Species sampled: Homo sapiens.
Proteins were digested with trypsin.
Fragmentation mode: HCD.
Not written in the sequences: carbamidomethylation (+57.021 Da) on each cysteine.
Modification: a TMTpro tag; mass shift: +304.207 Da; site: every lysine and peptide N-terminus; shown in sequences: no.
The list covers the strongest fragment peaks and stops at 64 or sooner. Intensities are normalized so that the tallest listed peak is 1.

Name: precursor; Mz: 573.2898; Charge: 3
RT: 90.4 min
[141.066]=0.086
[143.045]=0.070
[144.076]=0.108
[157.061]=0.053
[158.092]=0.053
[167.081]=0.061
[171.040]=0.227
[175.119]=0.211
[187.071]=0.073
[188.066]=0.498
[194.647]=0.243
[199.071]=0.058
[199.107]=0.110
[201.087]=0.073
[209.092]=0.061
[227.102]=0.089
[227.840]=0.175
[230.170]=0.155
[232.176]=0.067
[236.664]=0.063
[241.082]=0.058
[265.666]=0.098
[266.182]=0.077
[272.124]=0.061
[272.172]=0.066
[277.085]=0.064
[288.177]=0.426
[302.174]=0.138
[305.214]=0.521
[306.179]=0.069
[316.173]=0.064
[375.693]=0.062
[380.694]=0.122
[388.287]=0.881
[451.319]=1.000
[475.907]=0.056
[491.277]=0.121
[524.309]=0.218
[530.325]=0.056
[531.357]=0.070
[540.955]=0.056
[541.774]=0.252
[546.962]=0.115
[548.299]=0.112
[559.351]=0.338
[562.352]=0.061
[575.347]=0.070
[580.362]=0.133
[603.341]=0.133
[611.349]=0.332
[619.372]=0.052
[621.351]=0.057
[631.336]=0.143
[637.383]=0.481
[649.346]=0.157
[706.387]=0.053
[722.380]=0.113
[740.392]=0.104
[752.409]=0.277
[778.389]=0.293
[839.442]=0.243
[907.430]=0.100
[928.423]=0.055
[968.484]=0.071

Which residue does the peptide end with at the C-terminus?
Lysine, symbol K.

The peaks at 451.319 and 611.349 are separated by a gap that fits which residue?
Peak-to-peak difference 160.030; matches cysteine (C) with carbamidomethylation, residue mass 160.031.

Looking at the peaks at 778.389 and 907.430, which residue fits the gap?
The spacing comes out at 129.041. That corresponds to glutamate (E), residue mass 129.043.

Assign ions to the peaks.
305.214 [whole tag], 306.179 [y2 2+], 451.319 [y1], 491.277 [b2], 548.299 [b3], 611.349 [y2], 621.351 [a4], 631.336 [b4-H2O], 649.346 [b4], 722.380 [y3-H2O], 740.392 [y3], 778.389 [b5], 907.430 [b6]

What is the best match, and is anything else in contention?
GEGTEEAECK - 0.99

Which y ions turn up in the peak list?
y1, y2 and y3.

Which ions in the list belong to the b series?
b2, b3, b4, b5 and b6.